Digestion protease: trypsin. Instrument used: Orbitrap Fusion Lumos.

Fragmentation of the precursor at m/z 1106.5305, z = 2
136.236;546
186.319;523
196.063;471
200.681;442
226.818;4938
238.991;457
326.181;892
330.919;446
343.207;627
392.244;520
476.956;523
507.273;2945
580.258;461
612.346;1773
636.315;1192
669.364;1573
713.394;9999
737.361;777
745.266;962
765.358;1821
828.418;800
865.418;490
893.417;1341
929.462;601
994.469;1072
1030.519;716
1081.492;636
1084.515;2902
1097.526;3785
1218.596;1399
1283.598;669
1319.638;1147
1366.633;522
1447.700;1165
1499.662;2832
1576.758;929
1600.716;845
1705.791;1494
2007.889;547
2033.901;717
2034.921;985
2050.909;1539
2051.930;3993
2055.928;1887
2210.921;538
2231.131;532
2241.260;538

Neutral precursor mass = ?
Evaluating 2 × (m/z − 1.00728) gives 2211.046 Da.

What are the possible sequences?
(tmtpro)-SDEEQTSTTTDTPATPAR
Conf.: 0.99
Lower-ranked matches: -

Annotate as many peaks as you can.
326.181 (y(3)-NH3+) | 343.207 (y(3)+) | 392.244 (b(1)+) | 507.273 (b(2)+) | 612.346 (y(6)+) | 636.315 (b(3)+) | 713.394 (y(7)+) | 737.361 (a(4)+) | 765.358 (b(4)+) | 828.418 (y(8)+) | 865.418 (a(5)+) | 893.417 (b(5)+) | 929.462 (y(9)+) | 994.469 (b(6)+) | 1030.519 (y(10)+) | 1081.492 (b(7)+) | 1097.526 (precursor-H2O++) | 1218.596 (y(12)+) | 1283.598 (b(9)+) | 1319.638 (y(13)+) | 1366.633 (b(10)-H2O+) | 1447.700 (y(14)+) | 1499.662 (b(11)+) | 1576.758 (y(15)+) | 1600.716 (b(12)+) | 1705.791 (y(16)+)

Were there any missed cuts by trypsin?
No site was missed.

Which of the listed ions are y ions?
y3, y6, y7, y8, y9, y10, y12, y13, y14, y15 and y16.

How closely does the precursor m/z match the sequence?
The error is 0.0 ppm relative to the theoretical m/z of 1106.5305.